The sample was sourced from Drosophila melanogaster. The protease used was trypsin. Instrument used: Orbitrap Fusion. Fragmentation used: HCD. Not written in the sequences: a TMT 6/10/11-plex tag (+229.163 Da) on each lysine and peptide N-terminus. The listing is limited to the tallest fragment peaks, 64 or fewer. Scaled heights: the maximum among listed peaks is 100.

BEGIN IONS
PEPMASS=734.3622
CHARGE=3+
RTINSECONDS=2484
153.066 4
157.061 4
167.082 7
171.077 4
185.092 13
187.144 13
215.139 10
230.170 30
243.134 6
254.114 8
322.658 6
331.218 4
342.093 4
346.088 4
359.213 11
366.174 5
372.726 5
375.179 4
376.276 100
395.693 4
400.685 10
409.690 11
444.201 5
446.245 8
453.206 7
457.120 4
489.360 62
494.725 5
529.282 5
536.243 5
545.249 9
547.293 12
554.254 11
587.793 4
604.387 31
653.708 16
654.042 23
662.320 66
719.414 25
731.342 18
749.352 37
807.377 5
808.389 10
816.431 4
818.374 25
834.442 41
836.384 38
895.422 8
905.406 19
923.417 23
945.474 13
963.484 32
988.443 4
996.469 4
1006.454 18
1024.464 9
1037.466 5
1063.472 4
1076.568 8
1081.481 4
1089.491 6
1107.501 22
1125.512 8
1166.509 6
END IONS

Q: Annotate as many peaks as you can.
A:
- y1+, 376.276
- b4+, 662.320
- y2+, 489.360
- y5+, 834.442
- b6+, 836.384
- b5+, 749.352
- y6+, 963.484
- y3+, 604.387
- tag ion, 230.170
- y4+, 719.414
- b6-H2O+, 818.374
- b7+, 923.417
- b9-H2O+, 1107.501
- b7-H2O+, 905.406
- b5-H2O+, 731.342
- b8-H2O+, 1006.454
- int(TL-CO), 187.144
- y6-H2O+, 945.474
- b3+, 547.293
- b1+, 359.213
- int(TL), 215.139
- a6+, 808.389
- b8+, 1024.464
- a7+, 895.422
- b2+, 446.245
- y7+, 1076.568
- b9+, 1125.512
- int(LE), 243.134
- b3-H2O+, 529.282
- a8+, 996.469
- a1+, 331.218
- int(DDD), 346.088
- y5-H2O+, 816.431

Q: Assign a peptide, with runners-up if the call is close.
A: ESTDSSSTTLEDDDIK
ID confidence: almost certain, 99%

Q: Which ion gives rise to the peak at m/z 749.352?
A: The annotation at m/z 749.352 is b5+, which stands for the first 5 residues (ESTDS), charge 1+.

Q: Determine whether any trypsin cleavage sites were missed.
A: No missed sites.

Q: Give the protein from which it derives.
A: Calcium/calmodulin-dependent protein kinase type II alpha chain (CaMKII, Q00168), residues 331 to 346; it is shared, with other genes numbering 1.

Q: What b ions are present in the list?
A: b1, b2, b3, b4, b5, b6, b7, b8 and b9.